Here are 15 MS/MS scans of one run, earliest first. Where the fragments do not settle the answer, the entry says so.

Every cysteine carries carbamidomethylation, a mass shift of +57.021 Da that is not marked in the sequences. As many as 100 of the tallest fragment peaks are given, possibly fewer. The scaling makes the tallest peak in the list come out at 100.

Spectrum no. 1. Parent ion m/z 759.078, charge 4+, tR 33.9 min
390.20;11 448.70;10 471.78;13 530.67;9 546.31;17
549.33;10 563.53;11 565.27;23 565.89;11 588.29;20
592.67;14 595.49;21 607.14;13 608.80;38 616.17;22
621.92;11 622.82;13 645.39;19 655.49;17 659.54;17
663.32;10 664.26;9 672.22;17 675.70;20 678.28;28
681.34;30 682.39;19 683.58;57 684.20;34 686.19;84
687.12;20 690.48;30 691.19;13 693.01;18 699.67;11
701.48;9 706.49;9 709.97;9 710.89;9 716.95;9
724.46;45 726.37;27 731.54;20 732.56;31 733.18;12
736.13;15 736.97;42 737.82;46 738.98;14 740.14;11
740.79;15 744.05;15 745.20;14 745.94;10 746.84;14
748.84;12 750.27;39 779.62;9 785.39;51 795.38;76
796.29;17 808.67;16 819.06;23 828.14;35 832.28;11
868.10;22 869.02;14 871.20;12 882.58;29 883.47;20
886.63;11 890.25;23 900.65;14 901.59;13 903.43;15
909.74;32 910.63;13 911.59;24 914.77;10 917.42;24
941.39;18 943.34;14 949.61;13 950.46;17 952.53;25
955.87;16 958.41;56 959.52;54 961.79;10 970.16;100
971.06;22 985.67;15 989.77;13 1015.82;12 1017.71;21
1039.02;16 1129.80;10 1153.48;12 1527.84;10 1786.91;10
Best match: CDNCRRPGAEPGHEGSTGHYNQYSQR
Reliability: 0.99
Could also be: none
Annotated peaks: 970.16 = b18^2+, 686.19 = b12^2+, 795.38 = y6, 958.41 = y7, 785.39 = b21^3+, 608.80 = b10^2+, 909.74 = y16^2+, 681.34 = y5, 819.06 = b14^2+, 796.29 = y6 isotope, 390.20 = y3 or b3, 832.28 = y14^2+, 663.32 = y5-H2O

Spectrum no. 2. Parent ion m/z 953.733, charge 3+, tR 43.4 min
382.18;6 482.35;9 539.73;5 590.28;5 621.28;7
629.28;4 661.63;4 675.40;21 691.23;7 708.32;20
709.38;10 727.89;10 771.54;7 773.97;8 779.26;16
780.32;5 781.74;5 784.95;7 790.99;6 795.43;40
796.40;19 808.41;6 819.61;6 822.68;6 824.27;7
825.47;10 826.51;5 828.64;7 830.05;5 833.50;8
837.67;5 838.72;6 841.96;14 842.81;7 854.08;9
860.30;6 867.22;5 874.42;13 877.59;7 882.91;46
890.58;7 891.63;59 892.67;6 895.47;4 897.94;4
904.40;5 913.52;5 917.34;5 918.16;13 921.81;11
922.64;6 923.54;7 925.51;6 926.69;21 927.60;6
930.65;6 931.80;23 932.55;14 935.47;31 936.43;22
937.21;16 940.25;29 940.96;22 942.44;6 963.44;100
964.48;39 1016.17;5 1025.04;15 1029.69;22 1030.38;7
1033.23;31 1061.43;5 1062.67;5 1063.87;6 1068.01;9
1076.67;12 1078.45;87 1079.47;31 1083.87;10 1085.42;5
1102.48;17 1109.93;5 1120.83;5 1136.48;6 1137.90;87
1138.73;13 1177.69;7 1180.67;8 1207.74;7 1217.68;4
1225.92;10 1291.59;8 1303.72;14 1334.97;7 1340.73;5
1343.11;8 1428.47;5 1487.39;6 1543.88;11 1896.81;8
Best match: GPVRPCQPCQCNNNVDPSASGNCDR
Reliability: 0.99
Could also be: none
Annotated peaks: 963.44 = y9, 1078.45 = y10, 891.63 = b15^2+, 795.43 = b7, 964.48 = y9 isotope, 1033.23 = y18^2+, 1079.47 = y10 isotope, 708.32 = y6, 796.40 = b7 isotope, 779.26 = y7, 1303.72 = y22^2+, 841.96 = b14^2+, 874.42 = b8-H2O, 1076.67 = b19^2+, 727.89 = b12^2+, 709.38 = y6 isotope, 1225.92 = y21^2+, 482.35 = y9^2+, 1180.67 = b10, 1343.11 = b24^2+, 1291.59 = y12, 1896.81 = b16, 784.95 = b13^2+, 691.23 = y6-NH3, 621.28 = y5, 1340.73 = b11, 539.73 = y10^2+, 1061.43 = y10-NH3, 780.32 = y7 isotope, 904.40 = y16^2+

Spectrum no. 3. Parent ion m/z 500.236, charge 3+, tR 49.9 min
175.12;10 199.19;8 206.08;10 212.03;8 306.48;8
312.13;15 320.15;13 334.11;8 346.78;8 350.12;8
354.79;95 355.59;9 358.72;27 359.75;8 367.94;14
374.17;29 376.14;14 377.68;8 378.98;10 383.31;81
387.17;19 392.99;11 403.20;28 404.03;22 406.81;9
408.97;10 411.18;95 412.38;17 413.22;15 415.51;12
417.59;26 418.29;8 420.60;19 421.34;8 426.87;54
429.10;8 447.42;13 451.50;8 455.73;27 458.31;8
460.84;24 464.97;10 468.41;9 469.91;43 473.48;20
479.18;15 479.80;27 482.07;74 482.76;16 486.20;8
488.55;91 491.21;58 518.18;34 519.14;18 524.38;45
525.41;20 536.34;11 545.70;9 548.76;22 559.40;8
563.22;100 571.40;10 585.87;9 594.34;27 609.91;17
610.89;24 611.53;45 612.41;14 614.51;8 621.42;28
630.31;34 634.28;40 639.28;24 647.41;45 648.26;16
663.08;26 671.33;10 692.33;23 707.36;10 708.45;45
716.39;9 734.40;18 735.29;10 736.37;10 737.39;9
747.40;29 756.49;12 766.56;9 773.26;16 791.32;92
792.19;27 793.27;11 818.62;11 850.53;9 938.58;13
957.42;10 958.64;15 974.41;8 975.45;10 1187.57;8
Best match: unassigned

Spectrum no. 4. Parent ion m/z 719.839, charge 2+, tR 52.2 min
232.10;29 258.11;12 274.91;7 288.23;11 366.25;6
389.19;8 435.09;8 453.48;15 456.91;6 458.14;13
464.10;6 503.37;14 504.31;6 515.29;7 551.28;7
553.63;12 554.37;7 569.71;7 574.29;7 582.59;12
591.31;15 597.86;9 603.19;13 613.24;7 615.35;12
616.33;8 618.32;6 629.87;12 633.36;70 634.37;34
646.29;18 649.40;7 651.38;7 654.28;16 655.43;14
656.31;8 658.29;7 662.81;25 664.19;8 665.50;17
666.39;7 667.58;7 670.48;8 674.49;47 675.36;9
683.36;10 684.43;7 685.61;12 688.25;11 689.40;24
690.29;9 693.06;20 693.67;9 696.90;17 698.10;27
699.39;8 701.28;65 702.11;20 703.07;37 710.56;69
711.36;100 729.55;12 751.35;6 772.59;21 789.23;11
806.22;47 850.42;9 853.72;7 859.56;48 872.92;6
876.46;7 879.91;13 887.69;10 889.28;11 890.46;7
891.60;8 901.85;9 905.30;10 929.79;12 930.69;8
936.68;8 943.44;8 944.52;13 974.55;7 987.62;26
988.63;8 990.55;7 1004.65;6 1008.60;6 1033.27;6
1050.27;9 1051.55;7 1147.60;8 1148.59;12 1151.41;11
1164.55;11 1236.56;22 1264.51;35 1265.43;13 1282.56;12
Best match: NCCGASRPFTIR
Reliability: 0.99
Could also be: none
Annotated peaks: 633.36 = y5, 710.56 = precursor-H2O^2+, 806.22 = b7, 1264.51 = b11, 634.37 = y5 isotope, 662.81 = y11^2+, 1265.43 = b11 isotope, 615.35 = y5-H2O, 258.11 = b2-NH3, 288.23 = y2, 789.23 = b7-NH3 or y6, 1164.55 = y10, 1151.41 = b10, 1050.27 = b9, 435.09 = b3, 389.19 = y3, 876.46 = y7, 274.91 = b2, 1033.27 = b9-NH3, 464.10 = a4, 1004.65 = y9

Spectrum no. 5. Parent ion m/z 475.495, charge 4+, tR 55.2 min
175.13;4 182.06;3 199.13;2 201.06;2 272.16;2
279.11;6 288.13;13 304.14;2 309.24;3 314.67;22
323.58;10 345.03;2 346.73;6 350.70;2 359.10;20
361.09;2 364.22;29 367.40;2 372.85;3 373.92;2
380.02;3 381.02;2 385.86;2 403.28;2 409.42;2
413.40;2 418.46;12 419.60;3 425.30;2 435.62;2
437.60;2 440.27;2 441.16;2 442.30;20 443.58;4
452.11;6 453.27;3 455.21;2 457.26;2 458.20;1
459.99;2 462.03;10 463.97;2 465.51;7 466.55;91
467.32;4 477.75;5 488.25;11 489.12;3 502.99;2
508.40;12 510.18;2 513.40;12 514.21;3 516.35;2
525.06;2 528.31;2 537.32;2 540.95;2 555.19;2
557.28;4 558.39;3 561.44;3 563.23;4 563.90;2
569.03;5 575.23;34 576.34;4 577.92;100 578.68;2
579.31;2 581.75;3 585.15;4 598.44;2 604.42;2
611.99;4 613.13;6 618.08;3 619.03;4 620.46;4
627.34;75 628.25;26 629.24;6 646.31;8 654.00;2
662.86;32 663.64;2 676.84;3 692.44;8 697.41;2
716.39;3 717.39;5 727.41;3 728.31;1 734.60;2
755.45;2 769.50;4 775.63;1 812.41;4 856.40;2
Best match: KENSREPLAEVASESPR
Reliability: 0.99
Could also be: none
Annotated peaks: 577.92 = b10^2+, 627.34 = b11^2+, 575.23 = y5, 662.86 = b12^2+, 359.10 = y3, 442.30 = b12^3+ or b4-NH3, 288.13 = y5^2+, 513.40 = b9^2+, 488.25 = y4, 323.58 = y6^2+, 646.31 = y6, 175.13 = y1, 576.34 = y5 isotope, 489.12 = y4 isotope

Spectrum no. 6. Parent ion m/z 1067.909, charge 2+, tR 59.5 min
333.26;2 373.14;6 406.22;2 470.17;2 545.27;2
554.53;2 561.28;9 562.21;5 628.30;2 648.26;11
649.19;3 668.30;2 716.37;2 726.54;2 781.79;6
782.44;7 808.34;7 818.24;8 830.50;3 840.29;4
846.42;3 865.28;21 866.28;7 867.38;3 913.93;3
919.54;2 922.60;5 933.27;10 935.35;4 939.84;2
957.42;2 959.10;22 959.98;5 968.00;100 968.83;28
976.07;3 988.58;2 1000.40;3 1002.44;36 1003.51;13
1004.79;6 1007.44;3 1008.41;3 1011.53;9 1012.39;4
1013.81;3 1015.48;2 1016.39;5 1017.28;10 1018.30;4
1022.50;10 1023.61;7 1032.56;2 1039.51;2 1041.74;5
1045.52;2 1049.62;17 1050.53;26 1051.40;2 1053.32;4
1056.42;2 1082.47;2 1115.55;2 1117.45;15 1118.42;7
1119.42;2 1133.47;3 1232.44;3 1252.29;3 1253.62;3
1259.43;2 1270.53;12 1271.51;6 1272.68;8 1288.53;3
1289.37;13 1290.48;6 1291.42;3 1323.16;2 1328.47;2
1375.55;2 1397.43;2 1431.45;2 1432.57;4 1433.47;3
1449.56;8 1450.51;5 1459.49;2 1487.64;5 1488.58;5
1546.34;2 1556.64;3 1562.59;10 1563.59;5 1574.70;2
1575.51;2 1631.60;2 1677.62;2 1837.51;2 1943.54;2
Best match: LSPCDLCGDDHGCSPCER
Reliability: 0.99
Could also be: none
Species: Canis lupus
Annotated peaks: 968.00 = y16^2+, 1002.44 = y8, 959.10 = y16-H2O^2+, 865.28 = y7, 1117.45 = y9, 1003.51 = y8 isotope, 1289.37 = y11, 1270.53 = b11, 648.26 = y5, 1562.59 = y13, 561.28 = y4, 1011.53 = y17^2+, 818.24 = a7, 1449.56 = y12, 1118.42 = y9 isotope, 808.34 = y6, 866.28 = y7 isotope, 1290.48 = y11 isotope, 781.79 = y13^2+, 1563.59 = y13 isotope, 1488.58 = b13 isotope, 1450.51 = y12 isotope, 1487.64 = b13, 1432.57 = y12-NH3, 1433.47 = y12-NH3 isotope, 1232.44 = y10, 649.19 = y5 isotope, 1133.47 = b10, 1556.64 = b14-H2O, 1000.40 = b9-H2O, 846.42 = b7, 1575.51 = b14 isotope, 545.27 = a5, 1431.45 = y12-H2O, 1677.62 = y14, 1574.70 = b14, 668.30 = b6-H2O

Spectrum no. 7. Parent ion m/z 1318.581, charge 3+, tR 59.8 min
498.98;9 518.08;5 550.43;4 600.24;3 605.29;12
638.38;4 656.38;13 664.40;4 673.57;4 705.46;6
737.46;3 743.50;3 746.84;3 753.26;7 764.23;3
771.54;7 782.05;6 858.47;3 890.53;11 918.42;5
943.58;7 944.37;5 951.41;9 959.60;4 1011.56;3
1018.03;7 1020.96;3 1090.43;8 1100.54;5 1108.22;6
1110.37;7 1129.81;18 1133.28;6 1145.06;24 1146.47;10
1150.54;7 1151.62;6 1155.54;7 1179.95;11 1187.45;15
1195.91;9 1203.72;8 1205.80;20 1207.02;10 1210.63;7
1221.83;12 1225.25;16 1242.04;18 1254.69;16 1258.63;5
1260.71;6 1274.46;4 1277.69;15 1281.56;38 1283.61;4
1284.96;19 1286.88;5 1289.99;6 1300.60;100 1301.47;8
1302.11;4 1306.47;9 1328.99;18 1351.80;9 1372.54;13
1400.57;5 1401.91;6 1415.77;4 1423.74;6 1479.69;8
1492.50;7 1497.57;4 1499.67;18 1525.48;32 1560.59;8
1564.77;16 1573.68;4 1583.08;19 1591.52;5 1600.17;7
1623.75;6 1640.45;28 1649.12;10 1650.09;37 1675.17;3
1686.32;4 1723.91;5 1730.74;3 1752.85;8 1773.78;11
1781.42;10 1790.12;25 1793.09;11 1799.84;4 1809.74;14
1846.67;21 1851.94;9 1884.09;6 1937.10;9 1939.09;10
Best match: no reliable match

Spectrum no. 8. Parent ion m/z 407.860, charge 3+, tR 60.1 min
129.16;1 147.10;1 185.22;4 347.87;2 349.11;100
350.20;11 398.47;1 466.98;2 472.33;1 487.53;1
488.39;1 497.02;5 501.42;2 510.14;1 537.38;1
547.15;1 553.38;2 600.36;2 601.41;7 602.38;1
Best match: none found

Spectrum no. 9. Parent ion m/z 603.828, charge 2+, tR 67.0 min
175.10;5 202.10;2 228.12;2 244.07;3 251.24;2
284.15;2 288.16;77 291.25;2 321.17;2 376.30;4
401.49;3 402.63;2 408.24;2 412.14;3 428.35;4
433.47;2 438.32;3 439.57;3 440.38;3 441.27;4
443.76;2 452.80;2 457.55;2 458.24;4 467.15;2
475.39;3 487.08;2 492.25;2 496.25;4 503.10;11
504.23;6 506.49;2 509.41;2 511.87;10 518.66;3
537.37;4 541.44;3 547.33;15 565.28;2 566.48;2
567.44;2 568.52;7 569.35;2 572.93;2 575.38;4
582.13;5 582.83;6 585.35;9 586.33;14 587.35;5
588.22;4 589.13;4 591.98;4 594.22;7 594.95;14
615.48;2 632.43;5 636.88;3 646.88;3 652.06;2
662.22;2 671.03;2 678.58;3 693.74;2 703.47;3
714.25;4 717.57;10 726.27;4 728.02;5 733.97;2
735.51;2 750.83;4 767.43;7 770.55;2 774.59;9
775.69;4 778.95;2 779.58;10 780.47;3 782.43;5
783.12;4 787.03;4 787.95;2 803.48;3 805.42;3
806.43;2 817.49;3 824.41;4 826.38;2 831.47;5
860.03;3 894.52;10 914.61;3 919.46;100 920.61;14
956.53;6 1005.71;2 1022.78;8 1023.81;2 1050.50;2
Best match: unassigned

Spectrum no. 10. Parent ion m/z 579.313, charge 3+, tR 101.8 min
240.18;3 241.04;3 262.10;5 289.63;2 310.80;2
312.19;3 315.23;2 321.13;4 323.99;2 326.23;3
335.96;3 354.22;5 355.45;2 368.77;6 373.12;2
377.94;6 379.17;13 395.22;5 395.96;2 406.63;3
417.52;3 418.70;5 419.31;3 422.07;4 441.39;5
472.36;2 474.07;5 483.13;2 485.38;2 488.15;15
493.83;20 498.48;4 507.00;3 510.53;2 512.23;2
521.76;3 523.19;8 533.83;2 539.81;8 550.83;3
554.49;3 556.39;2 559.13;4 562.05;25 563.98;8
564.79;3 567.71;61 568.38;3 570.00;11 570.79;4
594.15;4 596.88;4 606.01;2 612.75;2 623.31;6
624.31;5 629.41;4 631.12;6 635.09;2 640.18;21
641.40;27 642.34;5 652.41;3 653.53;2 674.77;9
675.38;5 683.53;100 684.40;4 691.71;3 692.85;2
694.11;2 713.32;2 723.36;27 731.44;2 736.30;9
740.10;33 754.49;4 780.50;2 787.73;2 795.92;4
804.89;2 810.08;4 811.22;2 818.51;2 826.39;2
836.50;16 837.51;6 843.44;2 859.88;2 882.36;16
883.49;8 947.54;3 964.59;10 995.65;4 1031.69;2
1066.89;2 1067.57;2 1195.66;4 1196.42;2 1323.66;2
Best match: QELSNSLQIAEKFTK
Reliability: 0.99
Could also be: none
Species: Canis lupus
Annotated peaks: 683.53 = y12^2+, 740.10 = y13^2+, 723.36 = y6, 641.40 = b6-H2O, 640.18 = y11^2+, 493.83 = y13^3+, 882.36 = b8-H2O, 836.50 = y7, 964.59 = y8, 674.77 = y12-H2O^2+ or y12-NH3^2+, 736.30 = b13-H2O^2+ or b13-NH3^2+, 523.19 = y4, 883.49 = b8-H2O isotope, 837.51 = y7 isotope, 418.70 = y7^2+, 395.22 = y3, 652.41 = y5

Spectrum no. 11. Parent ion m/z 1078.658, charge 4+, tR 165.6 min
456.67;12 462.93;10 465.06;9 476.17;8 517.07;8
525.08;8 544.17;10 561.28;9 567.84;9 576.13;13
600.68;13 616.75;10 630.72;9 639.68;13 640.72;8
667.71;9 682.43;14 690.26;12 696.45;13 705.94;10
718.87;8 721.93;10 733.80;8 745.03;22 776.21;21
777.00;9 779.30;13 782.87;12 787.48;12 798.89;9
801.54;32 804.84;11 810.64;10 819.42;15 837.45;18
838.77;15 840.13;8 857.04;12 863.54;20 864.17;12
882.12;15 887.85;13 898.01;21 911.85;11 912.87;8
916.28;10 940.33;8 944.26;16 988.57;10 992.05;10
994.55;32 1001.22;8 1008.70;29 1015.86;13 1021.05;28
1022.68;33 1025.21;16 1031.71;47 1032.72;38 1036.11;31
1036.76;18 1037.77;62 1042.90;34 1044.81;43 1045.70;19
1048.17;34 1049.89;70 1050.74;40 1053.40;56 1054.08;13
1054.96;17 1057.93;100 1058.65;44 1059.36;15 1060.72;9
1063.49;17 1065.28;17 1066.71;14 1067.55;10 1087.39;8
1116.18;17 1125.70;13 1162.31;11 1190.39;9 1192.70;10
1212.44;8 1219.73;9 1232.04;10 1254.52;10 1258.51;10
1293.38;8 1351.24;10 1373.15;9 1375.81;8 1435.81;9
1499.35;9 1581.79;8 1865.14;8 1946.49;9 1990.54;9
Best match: no reliable match

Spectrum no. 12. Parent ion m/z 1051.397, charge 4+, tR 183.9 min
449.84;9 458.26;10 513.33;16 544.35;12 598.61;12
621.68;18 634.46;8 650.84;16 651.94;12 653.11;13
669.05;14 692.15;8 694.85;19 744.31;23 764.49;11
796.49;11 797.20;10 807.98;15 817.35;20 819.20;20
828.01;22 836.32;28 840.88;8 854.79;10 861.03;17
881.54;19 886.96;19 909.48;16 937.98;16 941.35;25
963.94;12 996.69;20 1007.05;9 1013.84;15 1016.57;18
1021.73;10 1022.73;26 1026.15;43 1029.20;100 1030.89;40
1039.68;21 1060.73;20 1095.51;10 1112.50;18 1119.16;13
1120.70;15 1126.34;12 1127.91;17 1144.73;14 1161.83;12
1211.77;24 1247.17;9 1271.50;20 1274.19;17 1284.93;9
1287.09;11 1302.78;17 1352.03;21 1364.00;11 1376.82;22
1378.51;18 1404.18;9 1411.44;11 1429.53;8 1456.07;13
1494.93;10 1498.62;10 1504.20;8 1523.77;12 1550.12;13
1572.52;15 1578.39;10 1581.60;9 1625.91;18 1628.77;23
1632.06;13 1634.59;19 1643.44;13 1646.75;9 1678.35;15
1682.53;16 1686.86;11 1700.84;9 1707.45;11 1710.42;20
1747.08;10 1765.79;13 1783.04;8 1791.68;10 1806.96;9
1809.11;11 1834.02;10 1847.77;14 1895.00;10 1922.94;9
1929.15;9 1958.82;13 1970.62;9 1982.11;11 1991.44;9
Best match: not identified

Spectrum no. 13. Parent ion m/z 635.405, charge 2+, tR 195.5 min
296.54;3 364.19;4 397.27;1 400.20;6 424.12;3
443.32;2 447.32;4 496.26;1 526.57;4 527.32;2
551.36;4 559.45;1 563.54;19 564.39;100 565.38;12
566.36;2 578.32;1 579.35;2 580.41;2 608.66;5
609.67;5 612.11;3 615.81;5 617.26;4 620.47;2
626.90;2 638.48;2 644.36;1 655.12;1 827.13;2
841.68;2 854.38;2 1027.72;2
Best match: no peptide assigned

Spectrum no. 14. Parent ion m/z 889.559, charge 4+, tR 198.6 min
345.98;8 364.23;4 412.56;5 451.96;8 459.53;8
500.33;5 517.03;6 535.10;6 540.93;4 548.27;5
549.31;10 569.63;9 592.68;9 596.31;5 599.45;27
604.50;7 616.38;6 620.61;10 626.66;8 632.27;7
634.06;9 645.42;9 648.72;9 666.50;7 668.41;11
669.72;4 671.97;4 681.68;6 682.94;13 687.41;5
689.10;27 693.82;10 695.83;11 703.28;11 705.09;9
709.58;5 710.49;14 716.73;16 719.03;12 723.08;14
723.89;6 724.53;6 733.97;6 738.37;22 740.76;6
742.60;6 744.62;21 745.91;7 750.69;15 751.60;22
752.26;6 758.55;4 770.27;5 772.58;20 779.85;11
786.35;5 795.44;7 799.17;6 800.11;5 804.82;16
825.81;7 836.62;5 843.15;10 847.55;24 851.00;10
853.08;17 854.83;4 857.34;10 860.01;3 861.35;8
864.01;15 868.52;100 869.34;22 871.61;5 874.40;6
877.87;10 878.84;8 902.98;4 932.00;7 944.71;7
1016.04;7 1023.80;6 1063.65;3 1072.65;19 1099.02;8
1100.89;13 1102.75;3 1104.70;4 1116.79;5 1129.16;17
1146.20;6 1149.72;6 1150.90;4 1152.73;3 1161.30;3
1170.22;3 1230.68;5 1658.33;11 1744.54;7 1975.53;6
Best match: no confident match

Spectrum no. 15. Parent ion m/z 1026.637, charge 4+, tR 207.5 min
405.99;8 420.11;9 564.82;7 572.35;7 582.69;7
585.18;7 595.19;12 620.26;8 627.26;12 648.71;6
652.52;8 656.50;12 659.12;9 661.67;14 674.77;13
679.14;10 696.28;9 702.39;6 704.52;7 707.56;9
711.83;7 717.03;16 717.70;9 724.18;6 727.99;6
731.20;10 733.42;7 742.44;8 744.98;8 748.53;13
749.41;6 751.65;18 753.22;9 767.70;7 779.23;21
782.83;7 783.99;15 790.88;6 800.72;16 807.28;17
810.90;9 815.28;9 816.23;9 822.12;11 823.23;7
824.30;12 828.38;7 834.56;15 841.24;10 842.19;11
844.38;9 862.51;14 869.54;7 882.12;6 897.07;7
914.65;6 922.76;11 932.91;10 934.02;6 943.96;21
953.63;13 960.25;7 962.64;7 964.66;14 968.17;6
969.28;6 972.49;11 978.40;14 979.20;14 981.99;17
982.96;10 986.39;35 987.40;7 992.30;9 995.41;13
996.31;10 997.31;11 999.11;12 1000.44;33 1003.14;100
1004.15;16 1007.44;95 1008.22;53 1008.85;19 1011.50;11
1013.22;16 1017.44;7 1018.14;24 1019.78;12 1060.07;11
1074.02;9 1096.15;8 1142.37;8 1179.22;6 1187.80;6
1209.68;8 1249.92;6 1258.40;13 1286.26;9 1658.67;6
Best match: no confident match

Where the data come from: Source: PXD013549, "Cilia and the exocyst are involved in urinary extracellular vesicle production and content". The analysed material came from Canis lupus familiaris. Conditions of this sample: strain: MDCK; material: extracellular vesicles from conditioned medium; medium: MEM with 5% exosome-depleted FBS; extract: ultracentrifugation pellet, tryptic digest. The digestion used trypsin. Measurements were performed with LTQ Orbitrap Elite as the instrument. Fragment tolerance: 0.5 m/z.